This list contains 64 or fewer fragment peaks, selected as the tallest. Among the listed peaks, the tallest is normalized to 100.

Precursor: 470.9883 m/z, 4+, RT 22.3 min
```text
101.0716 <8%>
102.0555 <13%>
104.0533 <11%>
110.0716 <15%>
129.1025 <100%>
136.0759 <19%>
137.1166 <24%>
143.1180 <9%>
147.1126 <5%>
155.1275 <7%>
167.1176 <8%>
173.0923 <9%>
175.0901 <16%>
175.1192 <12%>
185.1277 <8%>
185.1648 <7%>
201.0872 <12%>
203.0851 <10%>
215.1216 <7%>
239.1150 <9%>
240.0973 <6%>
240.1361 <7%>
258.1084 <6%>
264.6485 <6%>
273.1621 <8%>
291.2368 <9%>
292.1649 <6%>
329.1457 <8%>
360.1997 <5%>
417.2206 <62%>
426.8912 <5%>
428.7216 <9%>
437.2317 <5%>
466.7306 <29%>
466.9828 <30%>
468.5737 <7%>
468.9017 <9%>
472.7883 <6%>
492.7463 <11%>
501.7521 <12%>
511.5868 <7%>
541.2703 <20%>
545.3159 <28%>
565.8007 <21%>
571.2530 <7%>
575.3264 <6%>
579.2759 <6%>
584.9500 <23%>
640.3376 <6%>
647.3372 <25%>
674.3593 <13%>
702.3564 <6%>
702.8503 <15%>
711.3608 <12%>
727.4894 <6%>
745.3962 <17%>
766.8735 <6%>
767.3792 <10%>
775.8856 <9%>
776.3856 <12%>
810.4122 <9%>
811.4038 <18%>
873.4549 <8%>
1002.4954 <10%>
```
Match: KMAEQYKEQAEKGNAR
Estimated confidence: 0.99
Formula: C78H129N25O27S
Precursor error: +1.6 ppm
Species: Homo sapiens
Neutral mass: 1879.924 Da
Order not fixed by the main ion series: N14-A15
Peak assignments:
- immonium Q, 101.0716
- immonium E, 102.0555
- immonium M, 104.0533
- immonium Y, 136.0759
- internal-AE-CO, 173.0923
- internal-MA-CO, 175.0901
- y1, 175.1192
- internal-AE, 201.0872
- internal-MA, 203.0851
- internal-EQ-H2O, 240.0973
- internal-EQ, 258.1084
- y5-NH3++, 264.6485
- y5++, 273.1621
- internal-YK, 292.1649
- internal-AEQ, 329.1457
- y3, 360.1997
- y4, 417.2206
- y8-NH3++, 428.7216
- y8++, 437.2317
- p-NH3++++, 466.7306
- p-NH3++++ isotope, 466.9828
- y9-H2O++, 492.7463
- y9++, 501.7521
- y14+++, 541.2703
- y5, 545.3159
- y10++, 565.8007
- b5-NH3, 571.2530
- y15+++, 584.9500
- y11++, 647.3372
- y6, 674.3593
- y12-H2O++, 702.3564
- y12-NH3++, 702.8503
- y12++, 711.3608
- y7, 745.3962
- y13-H2O++, 766.8735
- y13-H2O++ isotope, 767.3792
- y13++, 775.8856
- y13++ isotope, 776.3856
- y14++, 811.4038
- y8, 873.4549
- y9, 1002.4954

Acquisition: organism=Homo sapiens. Sample details: material: prostate tissue, FFPE radical prostatectomy; extract: whole cell protein extract, FASP digest; method: super-SILAC spike-in, SAX fractionation, Q Exactive. Peptides were generated by digestion with trypsin. Fragmentation | HCD.